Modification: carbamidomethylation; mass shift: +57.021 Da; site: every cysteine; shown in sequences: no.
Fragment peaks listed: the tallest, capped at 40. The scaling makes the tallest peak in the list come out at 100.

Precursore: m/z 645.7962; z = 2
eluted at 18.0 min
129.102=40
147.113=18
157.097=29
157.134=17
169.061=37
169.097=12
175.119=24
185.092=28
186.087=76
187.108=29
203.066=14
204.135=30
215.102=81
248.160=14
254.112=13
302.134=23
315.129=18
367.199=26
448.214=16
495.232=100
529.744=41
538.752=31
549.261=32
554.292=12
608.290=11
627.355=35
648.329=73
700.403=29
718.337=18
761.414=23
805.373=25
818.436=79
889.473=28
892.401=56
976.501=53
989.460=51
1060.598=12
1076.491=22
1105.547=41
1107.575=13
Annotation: 495.232 -> y9(2+) | 215.102 -> b2 | 892.401 -> y8 | 989.460 -> y9 | 529.744 -> y10-H2O(2+) | 129.102 -> y1-H2O | 538.752 -> y10(2+) | 204.135 -> y2 | 187.108 -> a2 | 157.097 -> internal-SP-CO | 185.092 -> internal-SP | 367.199 -> y3 | 805.373 -> y7 | 302.134 -> b3 | 1076.491 -> y10 | 718.337 -> y6 | 147.113 -> y1 | 203.066 -> internal-DS
Peptide call: VDSPSSSTYYGK, 99%
Elemental formula: C56H83N13O22 | Intensity explained: 50% | Bond coverage: 8 of 11 | From protein: Uncharacterized protein (PSYICH_LOCUS3268, A0A9P0CLK8) | Position in protein: 122-133 | Neutral mass: 1289.578 Da | Residues the ladder does not order: V1-D2, S7-Y9

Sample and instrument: The sample was sourced from Psylliodes chrysocephalus. Sample details: material: whole body, adult females (pool of 4). The digesting enzyme was trypsin. Spectra from Q Exactive, fragmentation method HCD.